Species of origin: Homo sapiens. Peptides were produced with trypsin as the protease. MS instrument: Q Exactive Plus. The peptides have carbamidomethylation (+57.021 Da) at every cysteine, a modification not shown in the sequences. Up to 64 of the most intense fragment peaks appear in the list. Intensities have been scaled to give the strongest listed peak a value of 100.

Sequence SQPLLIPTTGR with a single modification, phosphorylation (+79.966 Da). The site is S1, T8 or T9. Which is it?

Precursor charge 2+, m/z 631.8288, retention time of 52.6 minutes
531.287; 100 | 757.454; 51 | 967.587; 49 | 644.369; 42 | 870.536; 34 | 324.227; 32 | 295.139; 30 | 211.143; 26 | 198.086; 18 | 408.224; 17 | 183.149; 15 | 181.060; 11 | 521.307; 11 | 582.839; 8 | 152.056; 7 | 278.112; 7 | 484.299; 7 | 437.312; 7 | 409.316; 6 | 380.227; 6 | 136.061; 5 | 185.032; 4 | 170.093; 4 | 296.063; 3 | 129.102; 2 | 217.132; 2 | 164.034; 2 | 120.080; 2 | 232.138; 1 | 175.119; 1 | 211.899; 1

y5 at 531.287, y7 at 757.454 and y9 at 967.587: consistent with S1, not with T8. S1 fits y5 at 531.287, y7 at 757.454 and y9 at 967.587; the alternative, T9, fails to. Site: S1. Peptide: S(+79.97)QPLLIPTTGR.

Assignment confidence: almost certain
Matched peaks:
175.12  y1
183.15  int. PL-CO
198.09  b2-H3PO4
211.14  int. PL
232.14  y2
295.14  b3-H3PO4
296.06  b2
324.23  int. PLL
408.22  b4-H3PO4
437.31  int. PLLI
484.30  y9++
521.31  b5-H3PO4
531.29  y5
582.84  parent-H3PO4++
644.37  y6
757.45  y7
870.54  y8
967.59  y9